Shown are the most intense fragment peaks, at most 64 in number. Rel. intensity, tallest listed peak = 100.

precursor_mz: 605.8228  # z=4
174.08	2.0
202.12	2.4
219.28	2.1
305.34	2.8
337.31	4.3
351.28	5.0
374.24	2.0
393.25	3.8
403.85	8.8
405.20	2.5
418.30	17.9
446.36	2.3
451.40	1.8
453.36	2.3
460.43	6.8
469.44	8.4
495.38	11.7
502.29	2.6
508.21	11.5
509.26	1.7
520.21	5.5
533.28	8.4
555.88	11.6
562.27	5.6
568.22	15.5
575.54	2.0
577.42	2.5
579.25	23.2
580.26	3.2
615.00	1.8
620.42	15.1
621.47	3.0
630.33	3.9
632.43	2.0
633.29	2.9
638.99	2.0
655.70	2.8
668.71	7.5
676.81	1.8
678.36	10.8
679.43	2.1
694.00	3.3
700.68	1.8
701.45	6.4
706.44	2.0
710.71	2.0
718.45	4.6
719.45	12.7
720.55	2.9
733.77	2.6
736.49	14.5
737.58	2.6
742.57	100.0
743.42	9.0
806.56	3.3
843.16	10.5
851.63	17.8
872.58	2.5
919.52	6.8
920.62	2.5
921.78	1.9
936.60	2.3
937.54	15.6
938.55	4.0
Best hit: (+304.21)-IDSVW(+31.99)PFEK(+304.21)VADAM(+15.99)R (confidence 90%)
Molecular formula: C94[13C]14H170N26[15N]2O32S | Precursor error: -1.9 ppm | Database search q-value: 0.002 | Source protein: Synaptic vesicle membrane protein VAT-1 homolog (Vat1, Q3MIE4) | Precursor neutral mass: 2419.262 Da | Order not fixed by the main ion series: S3-V4, F7-E8, A13-R15
Ion assignments:
174.08	2.0 = unknown
202.12	2.4 = unknown
219.28	2.1 = unknown
305.34	2.8 = unknown
337.31	4.3 = unknown
351.28	5.0 = unknown
374.24	2.0 = unknown
393.25	3.8 = y3
403.85	8.8 = unknown
405.20	2.5 = unknown
418.30	17.9 = b1
446.36	2.3 = unknown
451.40	1.8 = unknown
453.36	2.3 = unknown
460.43	6.8 = unknown
469.44	8.4 = b5^2+
495.38	11.7 = y10^3+
502.29	2.6 = unknown
508.21	11.5 = y4
509.26	1.7 = y4 13C
520.21	5.5 = unknown
533.28	8.4 = b2
555.88	11.6 = y7^2+
562.27	5.6 = unknown
568.22	15.5 = y11^3+
575.54	2.0 = unknown
577.42	2.5 = unknown
579.25	23.2 = y5
580.26	3.2 = y5 13C
615.00	1.8 = unknown
620.42	15.1 = b3 or y8^2+
621.47	3.0 = unknown
630.33	3.9 = unknown
632.43	2.0 = unknown
633.29	2.9 = unknown
638.99	2.0 = unknown
655.70	2.8 = unknown
668.71	7.5 = unknown
676.81	1.8 = unknown
678.36	10.8 = y6
679.43	2.1 = y6 13C
694.00	3.3 = y9^2+
700.68	1.8 = unknown
701.45	6.4 = b4-18
706.44	2.0 = unknown
710.71	2.0 = unknown
718.45	4.6 = unknown
719.45	12.7 = b4
720.55	2.9 = b4 13C
733.77	2.6 = unknown
736.49	14.5 = unknown
737.58	2.6 = unknown
742.57	100.0 = y10^2+
743.42	9.0 = unknown
806.56	3.3 = unknown
843.16	10.5 = unknown
851.63	17.8 = y11^2+
872.58	2.5 = unknown
919.52	6.8 = b5-18
920.62	2.5 = b5-18 13C
921.78	1.9 = unknown
936.60	2.3 = unknown
937.54	15.6 = b5
938.55	4.0 = b5 13C

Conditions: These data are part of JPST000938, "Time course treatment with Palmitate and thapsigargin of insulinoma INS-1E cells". This sample is of Rattus rattus origin. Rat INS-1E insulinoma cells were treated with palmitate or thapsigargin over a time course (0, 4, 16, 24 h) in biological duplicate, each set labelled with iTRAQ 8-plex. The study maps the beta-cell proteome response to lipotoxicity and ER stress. Experimental condition: material: INS-1E insulinoma cells; strain: INS-1E. Proteins were proteolysed with trypsin. Acquired on LTQ Orbitrap Velos with CID. Fragments were measured at unit resolution, so match them within 0.5 m/z.